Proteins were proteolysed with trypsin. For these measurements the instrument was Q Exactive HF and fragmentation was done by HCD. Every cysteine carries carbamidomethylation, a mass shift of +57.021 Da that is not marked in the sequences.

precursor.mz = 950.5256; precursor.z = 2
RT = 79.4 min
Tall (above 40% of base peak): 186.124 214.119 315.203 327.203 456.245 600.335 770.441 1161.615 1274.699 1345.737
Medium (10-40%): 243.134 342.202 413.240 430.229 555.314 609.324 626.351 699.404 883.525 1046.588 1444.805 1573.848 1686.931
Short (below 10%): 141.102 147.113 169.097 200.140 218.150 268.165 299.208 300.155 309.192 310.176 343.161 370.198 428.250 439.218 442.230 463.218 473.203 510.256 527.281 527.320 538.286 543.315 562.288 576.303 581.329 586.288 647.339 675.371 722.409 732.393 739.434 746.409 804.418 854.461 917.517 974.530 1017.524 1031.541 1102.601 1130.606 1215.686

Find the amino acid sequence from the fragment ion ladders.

The precursor has m/z 950.5256 and charge 2+, which gives a neutral mass of 1899.037 Da.

The y ladder begins at 19.018 (water plus a proton) and is read from the C-terminus:
y1 147.113: +128.095 = K
y2 218.150: +71.037 = A
y3 315.203: +97.053 = P
y4 430.229: +115.026 = D
y5 543.315: +113.086 = L/I
y6 600.335: +57.020 = G
y7 699.404: +99.069 = V
y8 770.441: +71.037 = A
y9 883.525: +113.084 = L/I
y10 1046.588: +163.063 = Y
y11 1161.615: +115.027 = D
y12 1274.699: +113.084 = L/I
y13 1345.737: +71.038 = A
y14 1444.805: +99.068 = V
y15 1573.848: +129.043 = E
y16 1686.931: +113.083 = L/I
Mass difference, last y ion to MH+: 213.11 = tentatively G + R, or N + V, order unknown

b ions, from the N-terminus, starting at a proton (1.007):
b2 214.119: +213.112 = tentatively G + R, or N + V, order unknown
b3 327.203: +113.084 = L/I
b4 456.245: +129.042 = E
b5 555.314: +99.069 = V
b6 626.351: +71.037 = A
b7 739.434: +113.083 = L/I
b8 854.461: +115.027 = D
b9 1017.524: +163.063 = Y
b10 1130.606: +113.082 = L/I

So far the sequence reads (213.112 Da)LEVALDYLAVGLDPAK, with masses in place of the unread parts. I and L are not distinguished.

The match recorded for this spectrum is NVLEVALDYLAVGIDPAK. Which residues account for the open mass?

NV accounts for the 213.112 gap (calc. 213.111).
Peptide mass: 1899.035 Da (calculated).

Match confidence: 99%
Ions assigned: y1 = 147.11; y2 = 218.15; y3 = 315.20; y4 = 430.23; y5 = 543.32; y6 = 600.34; y7 = 699.40; y8 = 770.44; y9 = 883.53; y10 = 1046.59; y11 = 1161.62; y12 = 1274.70; y13 = 1345.74; y14 = 1444.81; y15 = 1573.85; y16 = 1686.93; b2 = 214.12; b3 = 327.20; b4 = 456.25; b5 = 555.31; b6 = 626.35; b7 = 739.43; b8 = 854.46; b9 = 1017.52; b10 = 1130.61; y2-H2O = 200.14; b3-H2O = 309.19; b3-NH3 = 310.18; b4-NH3 = 439.22; b5-NH3 = 538.29; b6-NH3 = 609.32; b7-NH3 = 722.41; a2 = 186.12; a3 = 299.21; a4 = 428.25; a5 = 527.32; int. PA-CO = 141.10; int. PA = 169.10; int. LE = 243.13; int. EVA = 300.16; int. VLE = 342.20; int. LEVA = 413.24; int. ALDY = 463.22